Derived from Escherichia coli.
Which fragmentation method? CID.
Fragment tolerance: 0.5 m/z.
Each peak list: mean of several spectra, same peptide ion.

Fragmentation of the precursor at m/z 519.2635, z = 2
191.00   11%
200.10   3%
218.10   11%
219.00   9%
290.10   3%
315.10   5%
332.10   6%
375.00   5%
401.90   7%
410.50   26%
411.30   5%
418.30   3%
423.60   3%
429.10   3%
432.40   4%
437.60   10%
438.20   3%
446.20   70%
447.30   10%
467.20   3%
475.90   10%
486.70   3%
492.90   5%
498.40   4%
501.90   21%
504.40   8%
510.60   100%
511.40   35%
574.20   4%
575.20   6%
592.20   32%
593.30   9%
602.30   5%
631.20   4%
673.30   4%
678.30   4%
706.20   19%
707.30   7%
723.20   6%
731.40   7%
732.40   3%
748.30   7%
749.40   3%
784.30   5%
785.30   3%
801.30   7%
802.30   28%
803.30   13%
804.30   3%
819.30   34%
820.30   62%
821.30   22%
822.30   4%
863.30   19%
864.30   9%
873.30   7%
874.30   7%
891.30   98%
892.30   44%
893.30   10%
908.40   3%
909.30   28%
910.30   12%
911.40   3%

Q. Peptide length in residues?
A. Residues: 9.

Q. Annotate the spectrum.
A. 218.10 is y2, 332.10 is y3, 592.20 is y5, 748.30 is y6, 819.30 is y7, 475.90 is y8++, 219.00 is b2, 290.10 is b3, 446.20 is b4, 706.20 is b6, 820.30 is b7, 891.30 is b8, 200.10 is y2-H2O, 315.10 is y3-NH3, 574.20 is y5-H2O, 575.20 is y5-NH3, 429.10 is b4-NH3, 873.30 is b8-H2O, 191.00 is a2, 678.30 is a6, 863.30 is a8, 802.30 is b7-H2O or y7-NH3, 510.60 is prec-H2O++, 447.30 is b4 isotope, 593.30 is y5 isotope, 707.30 is b6 isotope, 749.40 is y6 isotope, 821.30 is b7 isotope, 892.30 is b8 isotope

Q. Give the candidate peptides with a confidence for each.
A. {"SMARPYNAK": "secure"}

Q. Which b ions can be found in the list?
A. b2, b3, b4, b6, b7 and b8.

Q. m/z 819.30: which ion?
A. The m/z 819.30 peak is y7, meaning the last 7 residues (ARPYNAK), charge 1+.

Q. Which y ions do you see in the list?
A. y2, y3, y5, y6, y7 and y8.

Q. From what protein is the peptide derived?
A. Universal stress protein A (uspA, P0AED0), residues 25 to 33.